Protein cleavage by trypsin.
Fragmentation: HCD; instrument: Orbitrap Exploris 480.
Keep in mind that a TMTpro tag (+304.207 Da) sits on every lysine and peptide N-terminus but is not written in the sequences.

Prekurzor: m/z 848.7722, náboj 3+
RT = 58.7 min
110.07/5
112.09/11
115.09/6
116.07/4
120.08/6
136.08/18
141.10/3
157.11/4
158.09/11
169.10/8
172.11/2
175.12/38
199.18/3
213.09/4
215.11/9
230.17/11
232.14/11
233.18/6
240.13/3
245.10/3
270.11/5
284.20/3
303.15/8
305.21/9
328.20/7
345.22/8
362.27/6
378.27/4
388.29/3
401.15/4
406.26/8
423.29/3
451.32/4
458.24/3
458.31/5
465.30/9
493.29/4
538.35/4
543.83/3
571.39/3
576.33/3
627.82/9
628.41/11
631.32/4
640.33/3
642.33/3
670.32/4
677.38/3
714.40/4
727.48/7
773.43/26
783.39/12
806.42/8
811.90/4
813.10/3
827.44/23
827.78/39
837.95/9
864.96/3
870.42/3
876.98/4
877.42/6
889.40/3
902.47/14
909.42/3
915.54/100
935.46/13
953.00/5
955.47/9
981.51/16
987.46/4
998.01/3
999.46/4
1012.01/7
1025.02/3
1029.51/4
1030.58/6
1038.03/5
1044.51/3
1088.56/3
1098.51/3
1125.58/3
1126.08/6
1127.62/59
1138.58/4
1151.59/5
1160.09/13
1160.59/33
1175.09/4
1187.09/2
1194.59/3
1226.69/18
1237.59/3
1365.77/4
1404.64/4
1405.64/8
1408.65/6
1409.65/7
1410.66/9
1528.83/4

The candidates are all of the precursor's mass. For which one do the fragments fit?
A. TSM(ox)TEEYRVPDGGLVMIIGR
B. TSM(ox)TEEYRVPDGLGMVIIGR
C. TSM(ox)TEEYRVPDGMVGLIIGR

Answer: C
Count the b and y ions that match: 17 for A, 17 for B and 22 for C.

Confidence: almost certain
Fragment ions: {"175.12": "y1", "232.14": "y2", "345.22": "y3", "458.31": "y4", "571.39": "y5", "628.41": "y6", "727.48": "y7", "915.54": "y9", "1030.58": "y10", "1127.62": "y11", "1226.69": "y12", "773.43": "y14(2+)", "837.95": "y15(2+)", "902.47": "y16(2+)", "953.00": "y17(2+)", "406.26": "b1", "493.29": "b2", "640.33": "b3", "870.42": "b5", "999.46": "b6", "909.42": "b13(2+)", "987.46": "b15(2+)", "157.11": "y1-18", "158.09": "y1-17", "215.11": "y2-17", "328.20": "y3-17", "1365.77": "y13-17", "1528.83": "y14-17", "576.33": "b3-64", "806.42": "b5-64", "935.46": "b6-64", "378.27": "a1", "465.30": "a2", "827.44": "p-64(3+)", "213.09": "int PD", "270.11": "int PDG", "284.20": "int GLI", "401.15": "int PDGM", "112.09": "R-17 immonium", "136.08": "Y immonium", "305.21": "cleaved tag", "827.78": "p-64(3+) M+1"}